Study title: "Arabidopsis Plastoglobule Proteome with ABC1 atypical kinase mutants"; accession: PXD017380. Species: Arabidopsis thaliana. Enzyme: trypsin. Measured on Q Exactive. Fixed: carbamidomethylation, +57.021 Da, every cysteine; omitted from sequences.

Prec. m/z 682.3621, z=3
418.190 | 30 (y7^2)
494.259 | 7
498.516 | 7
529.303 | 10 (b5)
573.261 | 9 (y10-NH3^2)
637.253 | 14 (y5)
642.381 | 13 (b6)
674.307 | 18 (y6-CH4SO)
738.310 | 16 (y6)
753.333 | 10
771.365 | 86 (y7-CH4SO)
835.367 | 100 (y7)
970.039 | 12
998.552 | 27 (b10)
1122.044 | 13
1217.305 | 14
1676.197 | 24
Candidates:
#1 STLLNLLAGDLVPTEGEM[Oxidation]R, probability 0.90
Modifications: oxidation on M18
Intensity explained: 79%
Cleavages seen: 6 of 18
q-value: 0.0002
Source protein: ABC transporter F family member 4 (ABCF4, Q9M1H3)
Location: 537-555
Organism: Arabidopsis thaliana
Precursor neutral mass: 2044.064 Da
Order not fixed by the main ion series: S1-N5, L7-D10, L11-V12, E15-R19